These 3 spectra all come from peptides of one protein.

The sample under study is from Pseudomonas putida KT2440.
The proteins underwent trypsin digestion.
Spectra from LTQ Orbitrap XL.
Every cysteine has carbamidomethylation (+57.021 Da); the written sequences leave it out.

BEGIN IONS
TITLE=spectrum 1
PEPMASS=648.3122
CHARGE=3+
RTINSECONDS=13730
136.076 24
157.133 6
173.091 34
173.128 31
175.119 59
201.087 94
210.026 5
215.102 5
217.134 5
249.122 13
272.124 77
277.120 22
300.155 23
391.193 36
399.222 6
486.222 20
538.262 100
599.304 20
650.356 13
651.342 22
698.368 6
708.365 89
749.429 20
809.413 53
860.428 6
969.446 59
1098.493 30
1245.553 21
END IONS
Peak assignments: a2 at 173.091, y1 at 175.119, b2 at 201.087, int DV at 215.102, int FT at 249.122, b3 at 272.124, int FE at 277.120, int AID at 300.155, y3 at 391.193, int AIDV at 399.222, y4 at 538.262, b6 at 599.304, y5 at 651.342, b7 at 698.368, y6 at 708.365, y7 at 809.413, y8 at 969.446, y9 at 1098.493, y10 at 1245.553
Suggested sequence: AEAIDVVFECTGLFTDR, probability 0.99

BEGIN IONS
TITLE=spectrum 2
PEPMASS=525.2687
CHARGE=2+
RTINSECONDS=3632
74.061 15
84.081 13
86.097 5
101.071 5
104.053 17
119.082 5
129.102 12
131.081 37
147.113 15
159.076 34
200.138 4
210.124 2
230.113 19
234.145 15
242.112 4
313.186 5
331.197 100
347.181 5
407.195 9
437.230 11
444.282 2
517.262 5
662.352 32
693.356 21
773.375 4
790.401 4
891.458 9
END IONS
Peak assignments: imm(T) at 74.061, imm(K-NH3) at 84.081, imm(L/I) at 86.097, imm(Q) at 101.071, imm(M) at 104.053, y1-H2O at 129.102, a2 at 131.081, y1 at 147.113, b2 at 159.076, int TQ at 230.113, y2 at 234.145, b3-H2O at 242.112, y3-H2O at 313.186, y3 at 331.197, y8-H2O 2+ at 437.230, y4 at 444.282, y6 at 662.352, y8 at 891.458
Suggested sequence: SATQSMIPSK, probability 0.99

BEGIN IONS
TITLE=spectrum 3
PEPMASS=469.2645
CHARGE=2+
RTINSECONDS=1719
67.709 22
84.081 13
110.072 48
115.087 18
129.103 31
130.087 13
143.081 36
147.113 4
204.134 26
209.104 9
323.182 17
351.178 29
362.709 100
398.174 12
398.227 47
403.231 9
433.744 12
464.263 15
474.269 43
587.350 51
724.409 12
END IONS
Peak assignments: imm(K-NH3) at 84.081, imm(H) at 110.072, a2 at 115.087, y1-H2O at 129.103, y1-NH3 at 130.087, b2 at 143.081, y1 at 147.113, y2 at 204.134, int AH at 209.104, a4 at 323.182, b4 at 351.178, y8 2+ at 362.709, y9 2+ at 398.227, y5 at 403.231, y10 2+ at 433.744, b5 at 464.263, y6 at 474.269, y7 at 587.350, y8 at 724.409
Suggested sequence: AAAHLAAGAGK, probability 0.99

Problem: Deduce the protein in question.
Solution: Glyceraldehyde-3-phosphate dehydrogenase (gapA, Q88P44).

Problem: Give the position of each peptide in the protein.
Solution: AEAIDVVFECTGLFTDR (90-106), AAAHLAAGAGK (109-119), SATQSMIPSK (202-211).

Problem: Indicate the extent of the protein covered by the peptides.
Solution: Together they cover 38 out of 333 residues (11%).